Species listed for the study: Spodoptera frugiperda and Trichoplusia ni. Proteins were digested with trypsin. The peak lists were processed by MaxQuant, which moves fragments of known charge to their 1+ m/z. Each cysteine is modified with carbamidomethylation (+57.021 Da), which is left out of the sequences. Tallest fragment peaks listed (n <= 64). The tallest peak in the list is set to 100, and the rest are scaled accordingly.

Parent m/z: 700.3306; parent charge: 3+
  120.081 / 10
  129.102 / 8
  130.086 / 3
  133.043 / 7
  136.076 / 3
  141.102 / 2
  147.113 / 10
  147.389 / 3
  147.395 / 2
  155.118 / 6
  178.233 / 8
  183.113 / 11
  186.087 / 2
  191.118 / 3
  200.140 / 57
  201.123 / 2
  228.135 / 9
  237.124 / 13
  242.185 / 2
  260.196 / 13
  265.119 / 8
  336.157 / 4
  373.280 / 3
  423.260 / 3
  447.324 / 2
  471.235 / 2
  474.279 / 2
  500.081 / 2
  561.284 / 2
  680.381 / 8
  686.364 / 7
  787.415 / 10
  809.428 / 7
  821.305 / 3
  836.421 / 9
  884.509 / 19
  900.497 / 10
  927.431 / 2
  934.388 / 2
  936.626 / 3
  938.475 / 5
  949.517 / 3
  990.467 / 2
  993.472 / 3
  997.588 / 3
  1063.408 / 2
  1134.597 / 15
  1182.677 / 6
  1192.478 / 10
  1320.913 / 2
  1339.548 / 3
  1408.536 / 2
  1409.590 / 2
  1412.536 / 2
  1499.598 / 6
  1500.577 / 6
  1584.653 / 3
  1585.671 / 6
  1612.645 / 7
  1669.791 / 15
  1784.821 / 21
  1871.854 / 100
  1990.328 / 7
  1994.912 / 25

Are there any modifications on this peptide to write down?
No.

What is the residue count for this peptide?
The peptide is 17 residues long.

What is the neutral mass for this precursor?
Evaluating 3 × (m/z − 1.00728) gives 2097.970 Da.

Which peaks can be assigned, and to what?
{"immonium F": 120.08, "y1-18": 129.10, "y1-17": 130.09, "immonium C(cam)": 133.04, "y1": 147.11, "int. LS-18": 183.11, "a2": 200.14, "int. LS": 201.12, "b2": 228.14, "y2-18": 242.19, "y2": 260.20, "y3": 373.28, "y5": 680.38, "y6": 809.43, "y15-18^2+": 927.43, "y13": 1669.79, "y14": 1784.82, "y15": 1871.85}

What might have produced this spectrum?
NLSDMTRDDLEEFCILK (0.99)

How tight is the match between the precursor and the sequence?
The calculated m/z is 700.3310, so the error is -0.5 ppm.

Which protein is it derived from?
Activating transcription factor 7-interacting protein 1 (LOC113498087, A0A7E5VZQ0, Trichoplusia ni), residues 486 to 502.

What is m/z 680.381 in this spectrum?
The annotation at m/z 680.381 is y5, which stands for the last 5 residues (FCILK), charge 1+.